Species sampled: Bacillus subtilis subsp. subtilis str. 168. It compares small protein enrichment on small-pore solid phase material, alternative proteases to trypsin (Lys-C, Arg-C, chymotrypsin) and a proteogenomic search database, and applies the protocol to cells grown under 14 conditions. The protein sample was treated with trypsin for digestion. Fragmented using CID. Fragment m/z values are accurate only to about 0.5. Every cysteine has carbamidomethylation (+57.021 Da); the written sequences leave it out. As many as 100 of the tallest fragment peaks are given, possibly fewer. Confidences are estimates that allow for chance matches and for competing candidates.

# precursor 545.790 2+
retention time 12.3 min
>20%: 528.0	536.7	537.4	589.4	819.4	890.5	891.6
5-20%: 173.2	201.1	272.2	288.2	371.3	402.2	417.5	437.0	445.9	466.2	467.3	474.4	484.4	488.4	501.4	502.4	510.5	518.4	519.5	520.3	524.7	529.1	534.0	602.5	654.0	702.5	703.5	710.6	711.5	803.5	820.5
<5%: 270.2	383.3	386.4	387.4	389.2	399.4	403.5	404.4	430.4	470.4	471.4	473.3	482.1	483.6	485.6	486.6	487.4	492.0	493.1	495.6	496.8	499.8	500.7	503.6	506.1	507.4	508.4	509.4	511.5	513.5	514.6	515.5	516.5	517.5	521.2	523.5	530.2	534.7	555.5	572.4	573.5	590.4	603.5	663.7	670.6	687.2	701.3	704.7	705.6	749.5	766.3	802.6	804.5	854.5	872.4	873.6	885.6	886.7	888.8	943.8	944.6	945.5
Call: TVSTIANEQK, 0.99
Monoisotopic mass: 1089.5666 Da | Matched intensity: 47% | Cleavages seen: 7 of 9 | Protein match: Probable capsular polysaccharide biosynthesis protein YwqC (ywqC, P96715) | Protein's organism: Bacillus subtilis | Cleavage: one end was not made by the enzyme | Stretches of unproven order: T1-V2, E8-Q9
Identified fragments: 173.2 (a2); 201.1 (b2); 288.2 (b3); 371.3 (b4-H2O); 386.4 (y3-H2O); 404.4 (y3); 445.9 (y8^2); 474.4 (a5); 484.4 (b5-H2O); 502.4 (b5); 503.6 (b5+i); 518.4 (y4); 536.7 (prec-H2O^2); 555.5 (b6-H2O); 573.5 (b6); 589.4 (y5); 590.4 (y5+i); 702.5 (y6); 803.5 (y7); 804.5 (y7+i); 890.5 (y8); 891.6 (y8+i); 944.6 (b9)